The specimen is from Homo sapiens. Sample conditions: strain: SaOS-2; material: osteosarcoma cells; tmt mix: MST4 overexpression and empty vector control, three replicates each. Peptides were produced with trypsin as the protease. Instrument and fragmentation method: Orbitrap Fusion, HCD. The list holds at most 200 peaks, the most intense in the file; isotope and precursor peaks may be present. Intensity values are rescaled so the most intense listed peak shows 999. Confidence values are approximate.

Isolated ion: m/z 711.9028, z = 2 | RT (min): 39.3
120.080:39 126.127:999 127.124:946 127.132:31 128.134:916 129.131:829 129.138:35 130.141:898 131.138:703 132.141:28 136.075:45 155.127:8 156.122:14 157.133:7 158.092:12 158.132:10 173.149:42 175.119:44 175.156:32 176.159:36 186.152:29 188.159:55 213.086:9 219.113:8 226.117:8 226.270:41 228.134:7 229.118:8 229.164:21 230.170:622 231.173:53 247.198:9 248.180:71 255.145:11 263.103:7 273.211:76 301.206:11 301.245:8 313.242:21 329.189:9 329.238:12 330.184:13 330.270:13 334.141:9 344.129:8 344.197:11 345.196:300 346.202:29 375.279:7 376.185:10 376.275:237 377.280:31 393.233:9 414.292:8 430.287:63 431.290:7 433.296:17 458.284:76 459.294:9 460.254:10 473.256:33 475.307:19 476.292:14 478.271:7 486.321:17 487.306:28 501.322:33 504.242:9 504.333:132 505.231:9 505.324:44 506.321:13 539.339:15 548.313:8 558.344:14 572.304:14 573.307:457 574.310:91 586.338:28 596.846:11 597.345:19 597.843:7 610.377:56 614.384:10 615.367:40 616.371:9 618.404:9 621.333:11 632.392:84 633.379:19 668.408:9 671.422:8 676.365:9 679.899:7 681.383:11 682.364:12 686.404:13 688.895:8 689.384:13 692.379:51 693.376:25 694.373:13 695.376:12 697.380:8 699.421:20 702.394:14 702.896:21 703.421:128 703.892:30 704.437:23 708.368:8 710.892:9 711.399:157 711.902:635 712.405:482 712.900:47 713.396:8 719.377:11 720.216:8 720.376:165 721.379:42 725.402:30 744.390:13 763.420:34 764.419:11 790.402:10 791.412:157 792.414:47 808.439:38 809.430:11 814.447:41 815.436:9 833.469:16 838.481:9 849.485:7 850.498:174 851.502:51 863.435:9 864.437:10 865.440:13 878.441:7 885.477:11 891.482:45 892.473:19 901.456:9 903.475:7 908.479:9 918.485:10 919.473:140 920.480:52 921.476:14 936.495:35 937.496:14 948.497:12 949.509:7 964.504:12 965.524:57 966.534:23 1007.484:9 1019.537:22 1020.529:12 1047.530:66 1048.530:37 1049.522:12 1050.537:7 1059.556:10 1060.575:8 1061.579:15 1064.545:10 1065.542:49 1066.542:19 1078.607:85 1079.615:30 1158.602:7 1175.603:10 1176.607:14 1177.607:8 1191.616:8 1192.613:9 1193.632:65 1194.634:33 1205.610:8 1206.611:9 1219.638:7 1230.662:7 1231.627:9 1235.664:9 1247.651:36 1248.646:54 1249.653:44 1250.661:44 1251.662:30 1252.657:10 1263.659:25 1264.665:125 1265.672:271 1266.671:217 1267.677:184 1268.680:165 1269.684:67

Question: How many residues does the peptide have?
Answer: Residues: 8.

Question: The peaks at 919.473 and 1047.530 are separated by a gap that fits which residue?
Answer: A residue mass of 128.059, that of glutamine (Q), matches the observed gap of 128.057.

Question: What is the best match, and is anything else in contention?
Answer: [TMT6plex]-DLDFAQQK[TMT6plex] (0.99)

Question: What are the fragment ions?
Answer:
reporter ion 126.127
reporter ion 127.124
reporter ion 128.134
reporter ion 130.141
reporter ion 129.131
reporter ion 131.138
precursor++ 711.902
intact tag 230.170
precursor++ M+1 712.405
b3 573.307
b1 345.196
y1 376.275
y5 850.498
b4 720.376
b5 791.412
b6 919.473
y2 504.333
b3 M+1 574.310
y7 1078.607
y3 632.392
b2 458.284
b7 1047.530
a2 430.287
y6 965.524
intact tag M+1 231.173
b6 M+1 920.480
y5 M+1 851.502
a4 692.379
b5 M+1 792.414
precursor++ M+2 712.900
a6 891.482
b4 M+1 721.379
y3-NH3 615.367
imm. F 120.080
b7 M+1 1048.530
reporter ion 129.138
a5 763.420
y1 M+1 377.280
reporter ion 127.132
y7 M+1 1079.615
b1 M+1 346.202
y2-NH3 487.306
reporter ion M+1 132.141
a4 M+1 693.376
y6 M+1 966.534
a7 1019.537
precursor-H2O++ 702.896
y2-H2O 486.321
y5-NH3 833.469
y7-NH3 1061.579
b6 M+2 921.476
a4 M+2 694.373
y4-NH3 686.404
y6-NH3 948.497
a4 M+3 695.376
a5 M+1 764.419
y3-H2O 614.384
internal LDF 376.185
b6-H2O 901.456
internal DFA 334.141
y3-NH3 M+1 616.371
internal LD 229.118
internal FA 219.113
precursor++ M+3 713.396
internal DF 263.103
a2 M+1 431.290

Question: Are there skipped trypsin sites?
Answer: No site was missed.